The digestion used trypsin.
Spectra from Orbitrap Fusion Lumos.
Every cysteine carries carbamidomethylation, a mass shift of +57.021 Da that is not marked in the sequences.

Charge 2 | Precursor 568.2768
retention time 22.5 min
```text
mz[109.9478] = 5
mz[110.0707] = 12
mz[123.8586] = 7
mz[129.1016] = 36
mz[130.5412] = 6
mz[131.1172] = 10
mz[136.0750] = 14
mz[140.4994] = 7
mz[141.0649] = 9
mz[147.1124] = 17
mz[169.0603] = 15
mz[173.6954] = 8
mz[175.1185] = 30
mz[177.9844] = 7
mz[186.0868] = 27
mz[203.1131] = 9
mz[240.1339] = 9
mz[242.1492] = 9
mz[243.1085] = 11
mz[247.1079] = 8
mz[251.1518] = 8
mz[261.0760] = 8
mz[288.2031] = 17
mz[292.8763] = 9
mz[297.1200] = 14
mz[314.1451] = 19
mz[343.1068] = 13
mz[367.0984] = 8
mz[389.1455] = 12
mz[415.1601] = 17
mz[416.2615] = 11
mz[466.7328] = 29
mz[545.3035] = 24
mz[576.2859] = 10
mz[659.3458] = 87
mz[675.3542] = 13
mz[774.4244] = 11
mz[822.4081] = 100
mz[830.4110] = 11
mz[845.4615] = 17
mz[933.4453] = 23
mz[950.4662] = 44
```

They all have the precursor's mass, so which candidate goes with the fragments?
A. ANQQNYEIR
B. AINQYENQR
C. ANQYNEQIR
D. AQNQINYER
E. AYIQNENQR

(C)
Matched ions (b and y): 6 for A, 1 for B, 9 for C, 3 for D and 1 for E.

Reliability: confident, 99%
Peak annotations:
m/z 175.1185: y1 +R
m/z 288.2031: y2 +I
m/z 416.2615: y3 +Q
m/z 545.3035: y4 +E
m/z 659.3458: y5 +N
m/z 822.4081: y6 +Y
m/z 950.4662: y7 +Q
m/z 186.0868: b2 +AN
m/z 314.1451: b3 +Q
m/z 933.4453: y7-NH3
m/z 466.7328: y7-H2O 2+
m/z 169.0603: b2-NH3
m/z 297.1200: b3-NH3
m/z 242.1492: int(QI)
m/z 243.1085: int(NQ)
m/z 136.0750: immonium Y